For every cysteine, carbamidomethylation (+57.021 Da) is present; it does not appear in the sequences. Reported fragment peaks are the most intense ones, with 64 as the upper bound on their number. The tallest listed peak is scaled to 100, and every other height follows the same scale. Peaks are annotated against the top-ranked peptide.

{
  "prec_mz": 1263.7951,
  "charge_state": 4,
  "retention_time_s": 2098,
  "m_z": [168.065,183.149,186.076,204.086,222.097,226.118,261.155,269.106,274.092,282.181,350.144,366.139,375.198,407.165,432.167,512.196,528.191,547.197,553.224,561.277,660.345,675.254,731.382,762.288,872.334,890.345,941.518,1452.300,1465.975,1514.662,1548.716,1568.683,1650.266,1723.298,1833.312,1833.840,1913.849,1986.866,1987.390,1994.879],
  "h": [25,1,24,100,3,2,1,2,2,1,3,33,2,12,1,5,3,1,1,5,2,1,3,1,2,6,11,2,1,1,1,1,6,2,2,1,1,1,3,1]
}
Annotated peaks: 261.16 -> y3 +GGK, 375.20 -> y4 +N, 561.28 -> y5 +W, 660.35 -> y6 +V, 731.38 -> y7 +A, 941.52 -> y9 +PI, 269.11 -> b2 +MH, 432.17 -> b3 +Y, 547.20 -> b4 +D, 675.25 -> b5 +Q, 762.29 -> b6 +S, 890.35 -> b7 +Q, 872.33 -> b7-H2O, 168.07 -> HexNAc-2H2O, 186.08 -> HexNAc-H2O, 204.09 -> HexNAc, 366.14 -> HexHexNAc, 512.20 -> HexHexNAcFuc, 528.19 -> Hex2HexNAc, 1548.72 -> Y0++, 1650.27 -> Y1++, 1723.30 -> Y1+Fuc++, 1913.85 -> Y4++, 1994.88 -> Y5++, 226.12 -> int(QP), 282.18 -> int(PIA)
Candidate peptides: {"MHYDQSQPPYYNVTAM(+15.99)NVPIAVWNGGK with an N-glycan of about 1956 Da, composition not settled": 0.90}

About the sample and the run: Protease used: trypsin. The fragments were produced by HCD.